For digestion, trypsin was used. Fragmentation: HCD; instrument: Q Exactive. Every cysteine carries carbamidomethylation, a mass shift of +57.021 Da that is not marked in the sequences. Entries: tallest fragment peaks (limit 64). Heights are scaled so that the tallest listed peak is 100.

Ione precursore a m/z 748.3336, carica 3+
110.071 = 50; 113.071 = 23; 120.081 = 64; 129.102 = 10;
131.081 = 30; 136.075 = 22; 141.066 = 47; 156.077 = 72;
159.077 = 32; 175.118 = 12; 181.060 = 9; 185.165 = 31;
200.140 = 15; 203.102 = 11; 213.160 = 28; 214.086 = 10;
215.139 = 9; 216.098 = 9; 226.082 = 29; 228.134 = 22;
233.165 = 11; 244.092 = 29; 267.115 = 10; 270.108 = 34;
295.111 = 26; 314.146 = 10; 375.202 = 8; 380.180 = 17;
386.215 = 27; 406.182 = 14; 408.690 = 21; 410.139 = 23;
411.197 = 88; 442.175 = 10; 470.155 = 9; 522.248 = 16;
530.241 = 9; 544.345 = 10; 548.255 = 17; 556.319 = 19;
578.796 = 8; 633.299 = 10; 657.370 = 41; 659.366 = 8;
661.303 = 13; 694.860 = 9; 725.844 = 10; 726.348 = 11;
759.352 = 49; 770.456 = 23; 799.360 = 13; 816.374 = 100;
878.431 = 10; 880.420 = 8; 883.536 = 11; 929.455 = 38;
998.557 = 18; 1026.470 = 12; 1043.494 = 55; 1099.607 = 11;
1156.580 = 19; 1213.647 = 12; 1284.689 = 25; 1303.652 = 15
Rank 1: GTENEDFM(ox)FLNLGPNHPSAH
Confidence: 99%
Calculated mass: 2241.9749 Da | Precursor error: +1.8 ppm | Explained intensity: 69% | Peptide ends: one end was not made by the enzyme | Stretches of unproven order: G1-T2, E3-F7, P14-N15, S18-A19
What each peak is: 156.077 (y1) | 314.146 (y3) | 411.197 (y4) | 548.255 (y5) | 759.352 (y7) | 380.180 (y7++) | 816.374 (y8) | 408.690 (y8++) | 929.455 (y9) | 1043.494 (y10) | 522.248 (y10++) | 1156.580 (y11) | 578.796 (y11++) | 1303.652 (y12) | 725.844 (y13++) | 159.077 (b2) | 530.241 (y5-H2O) | 1026.470 (y10-NH3) | 141.066 (b2-H2O) | 270.108 (b3-H2O) | 131.081 (a2) | 200.140 (internal LN-CO) | 216.098 (internal EN-CO) | 226.082 (internal EN-H2O) | 228.134 (internal LN) | 244.092 (internal EN) | 267.115 (internal FM(ox)-CO) | 295.111 (internal FM(ox)) | 375.202 (internal FLN) | 406.182 (internal GPNH) | 410.139 (internal DFM(ox)) | 110.071 (imm(H)) | 120.081 (imm(F)) | 726.348 (y13++ 13C)